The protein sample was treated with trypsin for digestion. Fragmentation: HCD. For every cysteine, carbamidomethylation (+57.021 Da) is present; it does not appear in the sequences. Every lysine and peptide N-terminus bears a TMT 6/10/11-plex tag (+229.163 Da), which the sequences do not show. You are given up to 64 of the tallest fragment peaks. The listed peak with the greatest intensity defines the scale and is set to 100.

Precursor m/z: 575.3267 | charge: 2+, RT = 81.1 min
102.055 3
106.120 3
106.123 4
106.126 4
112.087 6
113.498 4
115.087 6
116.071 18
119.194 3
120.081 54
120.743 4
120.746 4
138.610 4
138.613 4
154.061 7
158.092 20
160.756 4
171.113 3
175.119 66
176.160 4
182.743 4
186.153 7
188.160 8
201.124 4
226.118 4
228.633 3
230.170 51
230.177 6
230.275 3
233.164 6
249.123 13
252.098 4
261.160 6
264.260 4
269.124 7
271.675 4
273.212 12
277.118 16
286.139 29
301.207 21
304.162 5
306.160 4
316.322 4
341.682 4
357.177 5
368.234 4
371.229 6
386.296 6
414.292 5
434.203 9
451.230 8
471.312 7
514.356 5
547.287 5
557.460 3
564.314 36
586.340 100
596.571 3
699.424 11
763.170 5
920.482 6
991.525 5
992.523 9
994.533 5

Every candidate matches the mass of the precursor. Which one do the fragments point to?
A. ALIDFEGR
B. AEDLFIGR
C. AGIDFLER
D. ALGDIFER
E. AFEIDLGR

Option D: ALGDIFER.

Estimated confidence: near certain
Explained peaks:
* 102.055 = immonium E
* 112.087 = immonium R-NH3
* 120.081 = immonium F
* 158.092 = y1-NH3
* 171.113 = int(LG)
* 175.119 = y1
* 230.170 = intact tag
* 233.164 = int(IF-CO)
* 249.123 = int(FE-CO)
* 261.160 = int(IF)
* 273.212 = a1
* 277.118 = int(FE)
* 286.139 = int(LGD)
* 301.207 = b1
* 304.162 = y2
* 386.296 = a2
* 414.292 = b2
* 434.203 = y3-NH3
* 451.230 = y3
* 471.312 = b3
* 547.287 = y4-NH3
* 564.314 = y4
* 586.340 = b4
* 699.424 = b5